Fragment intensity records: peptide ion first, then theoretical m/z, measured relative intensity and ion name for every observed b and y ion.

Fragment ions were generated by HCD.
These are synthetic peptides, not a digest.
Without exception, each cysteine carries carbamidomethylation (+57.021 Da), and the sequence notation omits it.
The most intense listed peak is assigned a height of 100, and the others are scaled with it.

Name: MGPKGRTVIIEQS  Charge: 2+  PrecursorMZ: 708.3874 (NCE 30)
106.050[3] = y1;
189.069[3] = b2;
234.108[34] = y2;
286.122[2] = b3;
363.151[12] = y3;
414.231[12] = b8(2+);
470.773[45] = b9(2+);
476.235[9] = y4;
527.315[48] = b10(2+);
589.319[3] = y5;
591.837[85] = b11(2+);
614.356[16] = y11(2+);
627.340[2] = b6;
642.867[12] = y12(2+);
655.866[100] = b12(2+);
728.387[2] = b7;
827.456[14] = b8;
940.540[51] = b9;
1002.558[16] = y9;
1053.624[47] = b10;
1182.666[53] = b11;
1227.706[3] = y11

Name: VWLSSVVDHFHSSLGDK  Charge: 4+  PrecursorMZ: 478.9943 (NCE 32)
147.113[20] = y1;
262.140[5] = y2;
286.155[33] = b2;
319.161[16] = y3;
343.170[1] = y9(3+);
372.188[2] = y7(2+);
399.239[3] = b3;
414.535[2] = y11(3+);
432.245[8] = y4;
445.722[4] = y8(2+);
447.558[2] = y12(3+);
476.569[2] = y13(3+);
505.579[3] = y14(3+);
514.251[31] = y9(2+);
519.277[9] = y5;
532.272[1] = b14(3+);
543.274[1] = y15(3+);
571.765[28] = y10(2+);
573.303[1] = b5;
606.309[20] = y6;
621.299[54] = y11(2+);
670.833[24] = y12(2+);
714.349[57] = y13(2+);
741.362[2] = b13(2+);
743.368[21] = y7;
757.865[100] = y14(2+);
814.407[12] = y15(2+);
890.437[17] = y8;
1027.496[9] = y9;
1142.522[10] = y10;
1241.591[6] = y11

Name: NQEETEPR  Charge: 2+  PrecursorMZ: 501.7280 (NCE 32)
175.119[14] = y1;
243.109[16] = b2;
272.172[80] = y2;
401.214[15] = y3;
502.262[60] = y4;
631.305[60] = y5;
760.347[100] = y6

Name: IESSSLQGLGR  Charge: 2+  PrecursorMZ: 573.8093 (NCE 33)
175.119[4] = y1;
232.140[10] = y2;
243.134[53] = b2;
265.656[1] = y5(2+);
322.198[1] = y6(2+);
330.166[6] = b3;
345.224[3] = y3;
365.714[1] = y7(2+);
402.246[27] = y4;
409.230[1] = y8(2+);
417.198[1] = b4;
452.746[1] = y9(2+);
504.230[1] = b5;
517.267[1] = y10(2+);
530.305[22] = y5;
617.314[1] = b6;
643.389[13] = y6;
730.421[17] = y7;
745.373[1] = b7;
802.394[1] = b8;
817.453[18] = y8;
904.485[100] = y9;
915.478[1] = b9;
1033.527[22] = y10

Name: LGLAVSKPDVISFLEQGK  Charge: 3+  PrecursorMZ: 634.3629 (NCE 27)
147.113[16] = y1;
171.113[24] = b2;
204.134[4] = y2;
284.197[30] = b3;
332.193[9] = y3;
355.234[15] = b4;
361.198[7] = y6(2+);
404.714[7] = y7(2+);
454.302[11] = b5;
461.235[17] = y4;
541.334[8] = b6;
568.303[4] = y10(2+);
574.320[28] = y5;
590.850[6] = b12(2+);
616.830[13] = y11(2+);
664.385[7] = b13(2+);
680.877[11] = y12(2+);
721.388[26] = y6;
724.393[40] = y13(2+);
773.927[51] = y14(2+);
808.420[75] = y7;
809.446[100] = y15(2+);
865.988[19] = y16(2+);
894.499[56] = y17(2+);
921.504[8] = y8;
980.578[23] = b10;
1232.652[18] = y11

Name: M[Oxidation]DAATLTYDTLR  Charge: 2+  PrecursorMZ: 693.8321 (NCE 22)
175.119[8] = y1;
263.070[70] = b2;
288.203[4] = y2;
334.107[100] = b3;
389.251[11] = y3;
405.144[72] = b4;
491.764[1] = y8(2+);
504.278[19] = y4;
506.192[30] = b5;
527.282[1] = y9(2+);
562.801[1] = y10(2+);
619.276[22] = b6;
667.341[44] = y5;
720.323[11] = b7;
768.389[94] = y6;
881.473[62] = y7;
883.387[2] = b8;
982.520[92] = y8;
998.414[3] = b9;
1053.557[68] = y9;
1099.461[1] = b10;
1124.595[24] = y10;
1212.545[1] = b11;
1239.622[5] = y11

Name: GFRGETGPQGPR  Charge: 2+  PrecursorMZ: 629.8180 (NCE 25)
175.119[16] = y1;
205.097[19] = b2;
272.172[15] = y2;
329.193[22] = y3;
361.198[58] = b3;
527.773[12] = y10(2+);
547.262[72] = b5;
554.305[19] = y5;
611.326[57] = y6;
648.310[20] = b6;
705.331[28] = b7;
712.374[100] = y7;
841.416[10] = y8;
898.438[92] = y9;
930.443[55] = b9;
987.464[27] = b10;
1084.517[10] = b11

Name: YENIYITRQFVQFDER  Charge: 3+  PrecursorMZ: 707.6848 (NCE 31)
175.119[16] = y1;
293.113[29] = b2;
304.162[28] = y2;
407.156[22] = b3;
419.188[2] = y3;
520.240[3] = b4;
566.257[7] = y4;
612.810[5] = y9(2+);
663.333[18] = y10(2+);
683.304[2] = b5;
694.315[9] = y5;
719.875[32] = y11(2+);
778.399[2] = b12(2+);
793.384[9] = y6;
801.407[100] = y12(2+);
857.949[25] = y13(2+);
914.971[75] = y14(2+);
940.452[3] = y7;
979.492[21] = y15(2+);
1068.511[5] = y8

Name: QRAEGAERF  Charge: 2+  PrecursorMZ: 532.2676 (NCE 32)
166.086[25] = y1;
285.167[29] = b2;
322.187[13] = y2;
371.678[18] = b7(2+);
449.728[100] = b8(2+);
485.247[22] = b4;
579.289[57] = y5;
613.305[23] = b6;
708.331[29] = y6;
742.348[41] = b7;
779.368[49] = y7

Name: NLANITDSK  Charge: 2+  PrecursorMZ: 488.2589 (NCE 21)
147.113[1] = y1;
228.134[44] = b2;
234.145[7] = y2;
299.171[11] = b3;
339.177[1] = y6(2+);
349.172[3] = y3;
374.695[1] = y7(2+);
413.214[3] = b4;
431.237[5] = y8(2+);
450.219[10] = y4;
526.298[3] = b5;
563.304[5] = y5;
627.346[1] = b6;
677.346[29] = y6;
742.373[2] = b7;
748.384[100] = y7;
861.468[2] = y8

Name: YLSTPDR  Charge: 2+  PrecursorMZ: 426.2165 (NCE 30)
175.119[26] = y1;
277.155[11] = b2;
387.199[13] = y3;
488.246[6] = y4;
575.278[100] = y5;
688.362[19] = y6

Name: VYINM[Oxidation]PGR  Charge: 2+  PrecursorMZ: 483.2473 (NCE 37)
175.119[26] = y1;
232.140[4] = y2;
238.618[2] = y4(2+);
263.139[62] = b2;
295.639[2] = y5(2+);
329.193[75] = y3;
376.223[3] = b3;
476.229[24] = y4;
490.266[2] = b4;
590.271[100] = y5;
703.356[79] = y6;
866.419[19] = y7